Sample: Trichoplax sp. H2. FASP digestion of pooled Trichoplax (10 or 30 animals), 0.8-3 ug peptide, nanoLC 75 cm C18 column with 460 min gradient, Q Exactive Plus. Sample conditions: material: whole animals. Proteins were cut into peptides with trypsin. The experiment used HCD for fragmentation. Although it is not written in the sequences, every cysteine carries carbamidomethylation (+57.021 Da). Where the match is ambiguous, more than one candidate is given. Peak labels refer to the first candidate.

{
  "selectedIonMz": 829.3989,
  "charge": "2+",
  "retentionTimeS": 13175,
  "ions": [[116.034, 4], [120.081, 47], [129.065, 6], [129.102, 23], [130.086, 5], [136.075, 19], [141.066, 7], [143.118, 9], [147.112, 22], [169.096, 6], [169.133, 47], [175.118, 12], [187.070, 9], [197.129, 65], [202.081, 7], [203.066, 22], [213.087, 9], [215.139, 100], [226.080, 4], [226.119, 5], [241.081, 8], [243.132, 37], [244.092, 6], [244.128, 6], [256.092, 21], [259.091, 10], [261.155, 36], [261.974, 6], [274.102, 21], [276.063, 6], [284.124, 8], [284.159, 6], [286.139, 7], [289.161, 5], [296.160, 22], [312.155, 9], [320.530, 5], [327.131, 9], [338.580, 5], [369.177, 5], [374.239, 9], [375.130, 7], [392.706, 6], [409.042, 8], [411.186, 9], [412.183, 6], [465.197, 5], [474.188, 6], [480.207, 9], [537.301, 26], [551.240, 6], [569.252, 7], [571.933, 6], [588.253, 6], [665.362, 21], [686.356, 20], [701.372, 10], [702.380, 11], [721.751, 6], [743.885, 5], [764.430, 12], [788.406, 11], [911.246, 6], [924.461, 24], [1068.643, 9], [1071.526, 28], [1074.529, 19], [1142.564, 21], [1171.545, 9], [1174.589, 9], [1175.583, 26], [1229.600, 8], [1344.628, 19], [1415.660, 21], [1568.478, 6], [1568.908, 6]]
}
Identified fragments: 120.081 is Imm-F, 129.102 is y1-H2O, 130.086 is y1-NH3, 136.075 is Imm-Y, 147.112 is y1, 187.070 is int. AD, 203.066 is int. DS, 215.139 is a2, 243.132 is b2, 244.128 is y2-NH3, 256.092 is int. ADS-H2O, 261.155 is y2, 274.102 is int. ADS, 296.160 is b3-H2O, 374.239 is y3, 411.186 is b4-H2O, 537.301 is y4, 569.252 is b6-H2O, 665.362 is y5, 764.430 is y6, 924.461 is y7, 1071.526 is y8, 1142.564 is y9, 1229.600 is y10, 1344.628 is y11, 1415.660 is y12
Likeliest peptide: EIADSAFCVQYLNK
How sure: firm
Modified residues: only the fixed ones
Precursor error: +0.9 ppm
Backbone bonds with an ion: 12 of 13
Source protein: GST N-terminal domain-containing protein (TRIADDRAFT_28706, B3S446)
Location: 68-81
Observed mass: 1656.783 Da
Residues whose order the peaks leave open: E1-I2